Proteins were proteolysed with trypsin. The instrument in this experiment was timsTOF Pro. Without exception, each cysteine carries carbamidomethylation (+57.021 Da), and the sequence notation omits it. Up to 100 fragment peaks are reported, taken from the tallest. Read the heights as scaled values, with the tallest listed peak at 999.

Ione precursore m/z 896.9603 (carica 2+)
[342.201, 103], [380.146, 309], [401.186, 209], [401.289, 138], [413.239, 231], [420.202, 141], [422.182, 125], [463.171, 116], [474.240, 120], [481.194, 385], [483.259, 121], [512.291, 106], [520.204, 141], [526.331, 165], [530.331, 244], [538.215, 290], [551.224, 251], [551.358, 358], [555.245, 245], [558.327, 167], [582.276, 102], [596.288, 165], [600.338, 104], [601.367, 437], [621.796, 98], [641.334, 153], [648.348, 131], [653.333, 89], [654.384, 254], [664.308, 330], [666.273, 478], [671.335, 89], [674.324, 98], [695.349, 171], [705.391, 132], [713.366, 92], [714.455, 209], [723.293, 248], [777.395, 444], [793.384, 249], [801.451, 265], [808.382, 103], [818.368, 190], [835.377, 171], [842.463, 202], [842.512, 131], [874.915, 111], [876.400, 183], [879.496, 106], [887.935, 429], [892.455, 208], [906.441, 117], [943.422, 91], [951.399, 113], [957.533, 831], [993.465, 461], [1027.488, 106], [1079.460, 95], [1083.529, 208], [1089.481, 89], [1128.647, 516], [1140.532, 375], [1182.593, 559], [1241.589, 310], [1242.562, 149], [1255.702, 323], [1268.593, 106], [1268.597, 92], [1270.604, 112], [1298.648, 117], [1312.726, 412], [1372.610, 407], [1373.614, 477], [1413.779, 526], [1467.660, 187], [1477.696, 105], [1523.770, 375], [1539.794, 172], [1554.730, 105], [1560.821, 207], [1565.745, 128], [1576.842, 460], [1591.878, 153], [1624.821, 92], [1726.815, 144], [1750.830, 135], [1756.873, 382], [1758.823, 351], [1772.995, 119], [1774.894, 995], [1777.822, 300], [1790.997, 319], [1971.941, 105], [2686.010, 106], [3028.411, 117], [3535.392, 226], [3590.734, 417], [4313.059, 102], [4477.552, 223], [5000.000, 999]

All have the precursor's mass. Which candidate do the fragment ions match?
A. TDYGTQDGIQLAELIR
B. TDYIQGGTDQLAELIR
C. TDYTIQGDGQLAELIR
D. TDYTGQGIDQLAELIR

Answer: D (TDYTGQGIDQLAELIR).

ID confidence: 0.99
Fragment assignments:
380.146  b3
401.289  y3
481.194  b4
520.204  b5-H2O
530.331  y4
538.215  b5
601.367  y5
648.348  y12-NH3++
666.273  b6
714.455  y6
723.293  b7
818.368  b8-H2O
842.512  y7
951.399  b9
957.533  y8
1079.460  b10
1255.702  y11
1312.726  y12
1413.779  y13
1576.842  y14